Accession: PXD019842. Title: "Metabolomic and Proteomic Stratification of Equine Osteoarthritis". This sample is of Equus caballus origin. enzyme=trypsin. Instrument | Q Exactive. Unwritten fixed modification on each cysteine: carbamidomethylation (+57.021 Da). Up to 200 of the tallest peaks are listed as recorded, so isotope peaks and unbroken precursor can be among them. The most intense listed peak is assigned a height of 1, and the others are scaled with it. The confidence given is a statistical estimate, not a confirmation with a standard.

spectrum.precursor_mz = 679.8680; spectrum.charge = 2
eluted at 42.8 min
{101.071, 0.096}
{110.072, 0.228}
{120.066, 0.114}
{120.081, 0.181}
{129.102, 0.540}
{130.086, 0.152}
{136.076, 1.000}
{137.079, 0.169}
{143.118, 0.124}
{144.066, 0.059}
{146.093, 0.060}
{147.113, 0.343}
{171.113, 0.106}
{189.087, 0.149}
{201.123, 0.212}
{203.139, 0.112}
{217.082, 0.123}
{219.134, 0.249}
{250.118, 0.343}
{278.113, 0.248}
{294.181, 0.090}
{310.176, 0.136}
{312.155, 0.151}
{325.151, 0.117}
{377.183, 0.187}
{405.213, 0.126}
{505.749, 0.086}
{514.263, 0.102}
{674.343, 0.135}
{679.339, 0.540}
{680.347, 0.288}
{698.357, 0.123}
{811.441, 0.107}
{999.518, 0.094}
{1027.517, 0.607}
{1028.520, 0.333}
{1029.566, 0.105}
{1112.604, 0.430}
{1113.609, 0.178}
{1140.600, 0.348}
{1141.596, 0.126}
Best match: DTLTSRPAQGIVT (0.99)
Modifications: none; Precursor error: +1.0 ppm; Explained intensity: 40%; Bond coverage: 6 of 12; Protein's organism: Equus caballus; Observed mass: 1357.721 Da; Specificity: one end was not made by the enzyme; Stretches of unproven order: D1-T2, T4-R6, P7-G10
Peak annotations:
imm(Q)	101.071
y1	120.066
a2	189.087
y2-H2O	201.123
b2	217.082
y2	219.134
b3-H2O	312.155
b10-NH3^2+	505.749
b10^2+	514.263
b6	674.343
a10	999.518
b10	1027.517
b10 M+1	1028.520
y10	1029.566
a11	1112.604
a11 M+1	1113.609
b11	1140.600
b11 M+1	1141.596